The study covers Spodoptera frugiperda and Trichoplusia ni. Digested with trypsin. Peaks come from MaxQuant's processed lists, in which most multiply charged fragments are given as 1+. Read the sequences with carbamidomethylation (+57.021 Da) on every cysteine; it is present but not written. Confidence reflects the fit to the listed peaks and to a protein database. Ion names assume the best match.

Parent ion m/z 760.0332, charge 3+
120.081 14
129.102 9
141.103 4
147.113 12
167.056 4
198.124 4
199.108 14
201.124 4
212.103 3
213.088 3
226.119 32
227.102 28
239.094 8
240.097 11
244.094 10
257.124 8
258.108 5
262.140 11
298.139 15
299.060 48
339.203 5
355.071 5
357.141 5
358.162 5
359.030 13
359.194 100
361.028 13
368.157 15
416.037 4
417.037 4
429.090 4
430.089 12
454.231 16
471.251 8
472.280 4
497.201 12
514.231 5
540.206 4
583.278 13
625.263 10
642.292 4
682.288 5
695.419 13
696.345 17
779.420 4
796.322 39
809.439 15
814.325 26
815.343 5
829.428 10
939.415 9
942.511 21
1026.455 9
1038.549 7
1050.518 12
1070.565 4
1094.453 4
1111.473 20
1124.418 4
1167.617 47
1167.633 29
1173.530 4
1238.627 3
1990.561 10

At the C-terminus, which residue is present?
K, lysine.

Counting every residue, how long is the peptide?
Peptide length = 20 residues.

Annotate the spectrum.
y1 (147.113) | y2 (262.140) | y3 (359.194) | y4 (472.280) | y7 (829.428) | y8 (942.511) | y9 (1070.565) | y10 (1167.633) | b2 (257.124) | b4 (514.231) | b5 (642.292) | b7 (814.325) | b10 (1111.473) | y1-H2O (129.102) | b2-NH3 (240.097) | b3-NH3 (368.157) | b4-NH3 (497.201) | b5-NH3 (625.263) | b6-NH3 (682.288) | b7-H2O (796.322) | b10-NH3 (1094.453) | internal PQ-CO (198.124) | internal PE-CO (199.108) | internal DP (213.088) | internal PQ (226.119) | internal PE (227.102) | internal QE (258.108) | internal PEA (298.139) | internal PQL (339.203) | internal LDE (358.162) | internal PQLD (454.231) | internal PQLDE (583.278)

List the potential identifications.
QQQEQGDPEAPQLDELIPDK
Confidence: 0.99

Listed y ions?
y1, y2, y3, y4, y7, y8, y9 and y10.

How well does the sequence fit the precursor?
The calculated m/z is 760.0326, so the error is +0.7 ppm.